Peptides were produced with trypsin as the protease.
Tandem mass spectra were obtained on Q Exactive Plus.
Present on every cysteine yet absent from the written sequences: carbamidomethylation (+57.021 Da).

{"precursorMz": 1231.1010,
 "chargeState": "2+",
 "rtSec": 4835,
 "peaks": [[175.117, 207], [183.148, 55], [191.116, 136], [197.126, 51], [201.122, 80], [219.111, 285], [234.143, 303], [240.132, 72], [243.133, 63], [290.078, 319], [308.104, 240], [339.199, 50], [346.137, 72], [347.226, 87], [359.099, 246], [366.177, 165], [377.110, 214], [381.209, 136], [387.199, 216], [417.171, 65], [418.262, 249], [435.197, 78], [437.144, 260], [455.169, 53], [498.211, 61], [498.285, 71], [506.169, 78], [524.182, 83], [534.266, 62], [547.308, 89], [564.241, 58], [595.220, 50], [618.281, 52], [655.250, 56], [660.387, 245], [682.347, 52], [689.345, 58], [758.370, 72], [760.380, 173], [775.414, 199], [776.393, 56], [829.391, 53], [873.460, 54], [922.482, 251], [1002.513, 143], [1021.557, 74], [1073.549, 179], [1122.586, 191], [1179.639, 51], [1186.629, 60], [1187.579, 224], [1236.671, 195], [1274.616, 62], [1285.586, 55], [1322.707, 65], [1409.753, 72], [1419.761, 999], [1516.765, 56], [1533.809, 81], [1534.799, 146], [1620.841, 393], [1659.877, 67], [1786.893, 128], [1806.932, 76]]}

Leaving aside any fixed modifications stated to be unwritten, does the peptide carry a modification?
Modifications to report: none.

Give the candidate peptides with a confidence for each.
AFFCESVSNPSLTVFDLEAISK
Probability: 99%
Close rivals: none

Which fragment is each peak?
191.116: a2, 201.122: internal SL, 219.111: b2, 234.143: y2, 243.133: internal LE, 290.078: internal CE, 308.104: internal FC, 347.226: y3, 359.099: internal CES-H2O, 366.177: b3, 377.110: internal CES, 418.262: y4, 437.144: internal FCE, 455.169: internal FFC, 498.285: internal PSLTV, 547.308: y5, 655.250: b5, 660.387: y6, 775.414: y7, 922.482: y8, 1021.557: y9, 1122.586: y10, 1322.707: y12, 1419.761: y13, 1516.765: y14-NH3, 1533.809: y14, 1534.799: y14 M+1, 1620.841: y15, 1806.932: y17

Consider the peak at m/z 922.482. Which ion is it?
Identity of m/z 922.482: y8 - the last 8 residues (FDLEAISK), charge 1+.

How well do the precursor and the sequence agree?
Taking 1231.1014 as the calculated m/z, the error equals -0.3 ppm.

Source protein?
O-acetylhomoserine (PHATRDRAFT_50964, B7G117), residues 157 to 178.